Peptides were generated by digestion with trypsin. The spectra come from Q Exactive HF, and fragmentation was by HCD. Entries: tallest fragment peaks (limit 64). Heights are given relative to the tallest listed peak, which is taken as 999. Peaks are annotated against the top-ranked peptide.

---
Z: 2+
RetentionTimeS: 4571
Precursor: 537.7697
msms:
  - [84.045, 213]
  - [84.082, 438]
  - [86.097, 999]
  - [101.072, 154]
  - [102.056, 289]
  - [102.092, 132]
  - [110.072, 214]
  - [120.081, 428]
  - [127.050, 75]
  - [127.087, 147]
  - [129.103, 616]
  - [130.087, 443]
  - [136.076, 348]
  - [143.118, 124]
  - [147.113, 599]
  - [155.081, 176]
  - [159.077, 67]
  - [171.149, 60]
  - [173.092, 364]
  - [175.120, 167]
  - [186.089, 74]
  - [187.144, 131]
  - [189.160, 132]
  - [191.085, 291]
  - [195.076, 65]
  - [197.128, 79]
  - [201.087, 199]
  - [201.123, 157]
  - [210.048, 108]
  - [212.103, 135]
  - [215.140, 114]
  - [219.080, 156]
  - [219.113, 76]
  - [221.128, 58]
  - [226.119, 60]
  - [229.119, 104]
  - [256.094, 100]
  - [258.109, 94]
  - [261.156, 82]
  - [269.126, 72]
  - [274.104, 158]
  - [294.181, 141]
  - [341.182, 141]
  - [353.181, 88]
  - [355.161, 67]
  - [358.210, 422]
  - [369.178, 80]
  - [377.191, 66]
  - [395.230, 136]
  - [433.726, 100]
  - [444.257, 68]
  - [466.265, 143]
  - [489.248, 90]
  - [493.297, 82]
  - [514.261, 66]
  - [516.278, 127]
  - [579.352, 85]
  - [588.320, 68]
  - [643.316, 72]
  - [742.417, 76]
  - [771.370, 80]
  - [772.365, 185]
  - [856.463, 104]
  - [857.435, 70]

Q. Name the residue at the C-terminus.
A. That is lysine (K).

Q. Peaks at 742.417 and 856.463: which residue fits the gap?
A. The gap is 114.046, which matches asparagine (N), residue mass 114.043.

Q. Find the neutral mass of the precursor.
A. From (m/z − 1.00728) × 2 we get 1073.525 Da.

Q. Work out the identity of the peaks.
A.
- y1, 147.113
- y2, 294.181
- y3, 395.230
- y4, 466.265
- y5, 579.352
- y6, 742.417
- y7, 856.463
- b2, 219.080
- y1-H2O, 129.103
- y1-NH3, 130.087
- b2-CH4SO, 155.081
- b3-CH4SO, 269.126
- a2, 191.085
- immonium K-NH3, 84.082
- immonium L/I, 86.097
- immonium F, 120.081
- immonium Y, 136.076

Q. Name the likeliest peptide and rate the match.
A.
#1 M[+15.9949]ANYIATFK (99%)

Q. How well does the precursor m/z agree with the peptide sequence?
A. The calculated value is m/z 537.7681, and the resulting error is +3.0 ppm.

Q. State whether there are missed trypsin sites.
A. No.

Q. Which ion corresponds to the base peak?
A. The signal at m/z 86.097 corresponds to immonium L/I, namely the immonium ion of leucine or isoleucine.